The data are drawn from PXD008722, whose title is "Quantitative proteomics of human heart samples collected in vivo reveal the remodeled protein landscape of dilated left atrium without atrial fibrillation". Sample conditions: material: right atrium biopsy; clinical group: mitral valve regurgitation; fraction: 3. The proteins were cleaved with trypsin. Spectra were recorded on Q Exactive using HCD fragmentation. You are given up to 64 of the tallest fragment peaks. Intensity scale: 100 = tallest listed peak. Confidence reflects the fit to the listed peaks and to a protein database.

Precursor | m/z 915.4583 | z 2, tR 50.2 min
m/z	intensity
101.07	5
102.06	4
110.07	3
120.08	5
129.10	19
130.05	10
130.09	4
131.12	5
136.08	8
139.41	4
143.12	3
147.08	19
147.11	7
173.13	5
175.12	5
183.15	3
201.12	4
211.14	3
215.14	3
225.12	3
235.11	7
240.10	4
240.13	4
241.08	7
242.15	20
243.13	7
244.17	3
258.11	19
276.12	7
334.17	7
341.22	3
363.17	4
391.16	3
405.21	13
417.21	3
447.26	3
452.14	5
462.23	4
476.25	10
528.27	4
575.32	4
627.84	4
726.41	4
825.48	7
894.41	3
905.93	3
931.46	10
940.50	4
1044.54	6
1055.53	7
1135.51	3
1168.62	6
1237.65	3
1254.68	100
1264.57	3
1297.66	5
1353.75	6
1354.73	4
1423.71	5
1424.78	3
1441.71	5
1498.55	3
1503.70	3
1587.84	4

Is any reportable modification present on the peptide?
No.

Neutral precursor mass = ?
The m/z less the proton mass (1.00728), all multiplied by 2, is 1828.902 Da.

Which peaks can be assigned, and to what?
immonium Q at 101.07 | immonium E at 102.06 | y1-NH3 at 130.05 | y1 at 147.08 | b2-NH3 at 211.14 | y2-H2O at 258.11 | y2 at 276.12 | b9++ at 528.27 | b6 at 726.41 | b7 at 825.48 | b8 at 940.50 | b9 at 1055.53 | b10 at 1168.62 | b11 at 1297.66 | b13-H2O at 1423.71 | b13 at 1441.71

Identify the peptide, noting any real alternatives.
VKLEQQVDDLEGSLEQ, 99%

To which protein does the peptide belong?
Myosin-6 (MYH6, P13533), residues 1027 to 1042; it is shared, with other genes numbering 1.

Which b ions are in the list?
b6, b7, b8, b9, b10, b11 and b13.